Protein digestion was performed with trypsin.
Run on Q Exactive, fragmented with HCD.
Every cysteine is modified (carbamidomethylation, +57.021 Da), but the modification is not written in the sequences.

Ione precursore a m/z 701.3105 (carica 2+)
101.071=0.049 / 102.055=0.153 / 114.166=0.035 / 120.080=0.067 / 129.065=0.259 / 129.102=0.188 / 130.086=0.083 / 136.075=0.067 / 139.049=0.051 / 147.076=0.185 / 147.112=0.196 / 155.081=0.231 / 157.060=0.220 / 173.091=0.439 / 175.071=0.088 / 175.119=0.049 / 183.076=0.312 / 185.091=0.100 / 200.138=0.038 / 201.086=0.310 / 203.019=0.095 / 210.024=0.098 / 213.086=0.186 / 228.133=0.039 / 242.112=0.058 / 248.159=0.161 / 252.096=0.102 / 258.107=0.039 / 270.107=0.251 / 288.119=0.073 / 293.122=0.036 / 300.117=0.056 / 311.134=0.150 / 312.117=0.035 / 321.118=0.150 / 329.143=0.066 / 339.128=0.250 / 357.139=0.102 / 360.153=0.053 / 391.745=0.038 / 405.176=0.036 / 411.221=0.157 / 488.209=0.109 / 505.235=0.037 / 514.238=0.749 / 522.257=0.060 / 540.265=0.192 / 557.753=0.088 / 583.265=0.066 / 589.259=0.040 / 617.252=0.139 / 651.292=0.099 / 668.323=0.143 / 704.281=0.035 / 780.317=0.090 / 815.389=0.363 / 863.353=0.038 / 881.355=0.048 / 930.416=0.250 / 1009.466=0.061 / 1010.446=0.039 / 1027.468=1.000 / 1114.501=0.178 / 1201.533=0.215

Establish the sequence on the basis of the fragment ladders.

The neutral mass calculated from the precursor m/z 701.3105 and charge 2+ is 1400.606 Da.

y series from the C-terminal end, starting value H2O + H+ (19.018):
y1 147.112: +128.094 = K
y2 248.159: +101.047 = T
y3 411.221: +163.062 = Y
y4 540.265: +129.044 = E
y5 668.323: +128.058 = Q
y6 815.389: +147.066 = F
y7 930.416: +115.027 = D
y8 1027.468: +97.052 = P
y9 1114.501: +87.033 = S
y10 1201.533: +87.032 = S
The last y ion falls 200.08 short of MH+, which corresponds to a gap that may be A + E (this step gives no order)

With a proton (1.007) as the starting point, the b ladder from the N-terminus reads:
b2 201.086: +200.079 = a gap that may be A + E (this step gives no order)
b3 288.119: +87.033 = S

Result: [200.079 Da]SSPDFQEYTK, incomplete where a mass is shown.

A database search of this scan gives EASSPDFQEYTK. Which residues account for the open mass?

200.079 = EA (calculated 200.080)
Whole peptide: calculated 1400.610 Da, measured 1400.606.

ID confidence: 0.99
Annotated peaks: 147.112 is y1 | 248.159 is y2 | 411.221 is y3 | 540.265 is y4 | 668.323 is y5 | 815.389 is y6 | 930.416 is y7 | 1027.468 is y8 | 514.238 is y8²⁺ | 1114.501 is y9 | 557.753 is y9²⁺ | 1201.533 is y10 | 201.086 is b2 | 288.119 is b3 | 129.102 is y1-H2O | 130.086 is y1-NH3 | 522.257 is y4-H2O | 651.292 is y5-NH3 | 1009.466 is y8-H2O | 1010.446 is y8-NH3 | 505.235 is y8-H2O²⁺ | 183.076 is b2-H2O | 270.107 is b3-H2O | 357.139 is b4-H2O | 102.055 is a1 | 173.091 is a2 | 147.076 is SS-CO internal | 157.060 is SS-H2O internal | 175.071 is SS internal | 185.091 is SP internal | 213.086 is PD internal | 258.107 is QE internal | 300.117 is SPD internal | 360.153 is PDF internal | 405.176 is FQE internal | 488.209 is PDFQ internal | 617.252 is PDFQE internal | 780.317 is PDFQEY internal | 101.071 is imm Q | 120.080 is imm F | 136.075 is imm Y